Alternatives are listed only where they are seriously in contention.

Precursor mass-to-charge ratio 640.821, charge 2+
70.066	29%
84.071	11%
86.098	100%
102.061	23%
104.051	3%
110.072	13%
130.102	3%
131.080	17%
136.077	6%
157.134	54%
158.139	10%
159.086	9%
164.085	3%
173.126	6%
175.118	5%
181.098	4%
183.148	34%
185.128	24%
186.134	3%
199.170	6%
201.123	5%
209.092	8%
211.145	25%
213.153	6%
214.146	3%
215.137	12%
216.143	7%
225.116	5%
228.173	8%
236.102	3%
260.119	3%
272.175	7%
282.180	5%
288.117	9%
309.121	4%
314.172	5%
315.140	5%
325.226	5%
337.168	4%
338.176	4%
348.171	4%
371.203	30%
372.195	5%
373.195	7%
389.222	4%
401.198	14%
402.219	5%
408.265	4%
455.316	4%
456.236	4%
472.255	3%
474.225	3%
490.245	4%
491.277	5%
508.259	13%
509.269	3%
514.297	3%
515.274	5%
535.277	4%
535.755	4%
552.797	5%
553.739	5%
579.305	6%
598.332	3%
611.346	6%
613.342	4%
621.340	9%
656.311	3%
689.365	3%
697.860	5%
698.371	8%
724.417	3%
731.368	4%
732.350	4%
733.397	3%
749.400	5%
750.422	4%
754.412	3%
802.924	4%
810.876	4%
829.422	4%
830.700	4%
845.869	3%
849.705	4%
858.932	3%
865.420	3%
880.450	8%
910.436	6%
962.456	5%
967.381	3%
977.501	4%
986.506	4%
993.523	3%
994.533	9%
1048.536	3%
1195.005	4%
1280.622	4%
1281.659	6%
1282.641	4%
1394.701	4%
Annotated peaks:
y3 +HSK 371.203
y4 +H 508.259
y5 +L 621.340
y6 +Q 749.400
y7 +M 880.450
y8 +I 993.523
b3 +SAE 288.117
b4 +I 401.198
b8 910.436
y4-H2O 490.245
a2 131.080
a3 260.119
precursor 1280.622
int. AEI 314.172
imm. L/I 86.098
imm. M 104.051
imm. H 110.072
y4 iso1 509.269
Rank 1: SAEIMQLHHSK
ID confidence: high
Lower-ranked matches: nothing close
Chemical formula: C54H89N17O17S
Explained intensity: 31%
Bonds covered: 6 of 10
Protein: Superoxide dismutase (410082, A0A7M6UW24)
Residues: 39-49
Protein's organism: Apis mellifera
Termini: one end was not made by the enzyme

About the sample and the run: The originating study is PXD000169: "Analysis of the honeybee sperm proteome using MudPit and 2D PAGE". This sample is of Apis mellifera origin. The study catalogues the proteins of honeybee sperm. Sperm was separated from seminal fluid of pooled ejaculates from sexually mature males and analysed by 2D PAGE with LC-MS of spots and by gel-free MudPIT. Recorded for this sample: material: sperm; time: adult male, 2-3 weeks after emergence; method: MudPIT, strong cation exchange then C18, Agilent QTOF. Digestion of the proteins employed trypsin.